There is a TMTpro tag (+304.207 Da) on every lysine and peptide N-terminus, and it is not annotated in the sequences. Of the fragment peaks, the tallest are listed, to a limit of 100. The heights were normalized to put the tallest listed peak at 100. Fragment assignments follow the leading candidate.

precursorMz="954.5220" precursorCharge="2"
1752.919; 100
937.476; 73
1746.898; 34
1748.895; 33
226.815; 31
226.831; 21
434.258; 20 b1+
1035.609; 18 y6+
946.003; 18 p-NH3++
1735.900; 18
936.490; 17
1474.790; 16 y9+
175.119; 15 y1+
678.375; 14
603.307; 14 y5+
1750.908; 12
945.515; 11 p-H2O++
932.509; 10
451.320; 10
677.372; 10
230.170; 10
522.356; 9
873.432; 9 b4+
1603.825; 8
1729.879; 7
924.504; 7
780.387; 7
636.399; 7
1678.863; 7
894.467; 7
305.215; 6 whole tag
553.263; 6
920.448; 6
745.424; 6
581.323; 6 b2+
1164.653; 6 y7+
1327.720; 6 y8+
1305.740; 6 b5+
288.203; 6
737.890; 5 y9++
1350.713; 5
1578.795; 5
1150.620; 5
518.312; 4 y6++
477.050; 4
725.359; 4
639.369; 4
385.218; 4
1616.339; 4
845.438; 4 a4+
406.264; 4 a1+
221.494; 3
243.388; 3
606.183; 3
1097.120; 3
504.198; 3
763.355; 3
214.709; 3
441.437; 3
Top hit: EFYEKPTTER, 0.99
Modified residues: only the fixed ones
Elemental formula: C74[13C]14H136N16[15N]4O26
Calculated monoisotopic mass: 1907.0286 Da
Precursor error: +0.5 ppm
Share of listed intensity explained: 24%
Cleavages seen: 6 of 9
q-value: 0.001
Order taken from the database: P6-E9

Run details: Enzymatic digestion was performed using trypsin. Spectra were acquired on Orbitrap Fusion Lumos.